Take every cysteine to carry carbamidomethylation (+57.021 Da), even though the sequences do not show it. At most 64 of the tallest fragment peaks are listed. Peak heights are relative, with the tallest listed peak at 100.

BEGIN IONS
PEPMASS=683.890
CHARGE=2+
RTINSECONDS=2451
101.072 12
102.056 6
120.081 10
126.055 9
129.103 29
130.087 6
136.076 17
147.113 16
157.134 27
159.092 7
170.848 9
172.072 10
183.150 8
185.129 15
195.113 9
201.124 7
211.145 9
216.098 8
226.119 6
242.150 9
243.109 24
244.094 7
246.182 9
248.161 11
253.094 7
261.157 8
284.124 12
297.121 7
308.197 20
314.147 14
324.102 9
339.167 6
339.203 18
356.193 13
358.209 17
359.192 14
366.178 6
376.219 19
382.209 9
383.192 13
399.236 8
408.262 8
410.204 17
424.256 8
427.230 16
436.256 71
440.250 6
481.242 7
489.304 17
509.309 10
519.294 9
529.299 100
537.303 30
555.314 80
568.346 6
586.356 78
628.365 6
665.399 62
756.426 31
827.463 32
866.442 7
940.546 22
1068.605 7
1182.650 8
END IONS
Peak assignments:
y1: 147.113
y2: 246.182
y5: 529.299
y6: 628.365
y8: 756.426
y9: 827.463
y10: 940.546
y12: 1068.605
y13: 1182.650
b2: 185.129
b4: 356.193
b5: 427.230
y1-H2O: 129.103
y1-NH3: 130.087
b4-NH3: 339.167
b5-NH3: 410.204
a2: 157.134
a5: 399.236
int GAL: 242.150
int NGA: 243.109
int PGE: 284.124
int VPGE: 383.192
imm. E: 102.056
Candidate: AINGALAAGVPGEVK (confident)
Modified residues: none | Formula: C60H103N17O19 | Calculated monoisotopic mass: 1365.7616 Da | Share of listed intensity explained: 39% | Bond coverage: 10 of 14 | Protein: Glutathione hydrolase 1 proenzyme-like (LOC116304789, A0A6P8ITA0) | Neutral mass: 1365.765 Da | Order not fixed by the main ion series: A1-I2, A8-G9, P11-E13

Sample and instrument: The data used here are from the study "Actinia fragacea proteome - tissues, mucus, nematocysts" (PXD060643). Origin (species): Actinia fragacea. Experimental condition: extract: SDT buffer protein extract, trypsin digest. enzyme=trypsin. For these measurements the instrument was Q Exactive HF and fragmentation was done by HCD.